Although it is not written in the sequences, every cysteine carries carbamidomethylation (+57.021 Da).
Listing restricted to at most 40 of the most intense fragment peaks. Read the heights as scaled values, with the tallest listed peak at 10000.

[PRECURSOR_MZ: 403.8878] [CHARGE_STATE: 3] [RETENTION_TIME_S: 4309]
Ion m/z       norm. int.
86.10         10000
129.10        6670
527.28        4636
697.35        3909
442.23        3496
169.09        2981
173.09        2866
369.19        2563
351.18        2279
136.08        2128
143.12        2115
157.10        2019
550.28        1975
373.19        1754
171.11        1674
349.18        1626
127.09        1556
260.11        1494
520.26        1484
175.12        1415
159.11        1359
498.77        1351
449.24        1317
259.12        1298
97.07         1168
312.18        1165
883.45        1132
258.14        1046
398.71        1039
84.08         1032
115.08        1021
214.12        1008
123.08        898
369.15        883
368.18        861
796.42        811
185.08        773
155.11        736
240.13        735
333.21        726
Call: [Carbamyl]-LGLSVFTHHR
Assignment confidence: almost certain, 99%
PTMs: carbamylation on the N-terminus
Calculated mass: 1208.6414 Da
Intensity explained: 62%
Bond coverage: 9 of 9
Protein match: Multiple myeloma tumor-associated protein 2 (MMTAG2, Q9BU76)
Species: Homo sapiens
Residues the ladder does not order: none
Peak annotations:
ion	m/z
imm. L/I	86.10
a1	129.10
internal-GL-CO	143.12
b1	157.10
internal-GL	171.11
y1	175.12
b2	214.12
internal-GLS-H2O	240.13
internal-GLS	258.14
y2	312.18
y5^2+	349.18
y6^2+	398.71
y7^2+	442.23
y3	449.24
y8^2+	498.77
y9^2+	527.28
y4	550.28
y5	697.35
y6	796.42
y7	883.45

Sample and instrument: Sampled organism(s): Homo sapiens. Experimental condition: strain: U2OS; treatment: hydroxyurea; time: 24 h; extract: His10-SUMO-2 conjugate purification (denaturing). Cleavage enzyme: trypsin. The spectra were recorded with HCD fragmentation.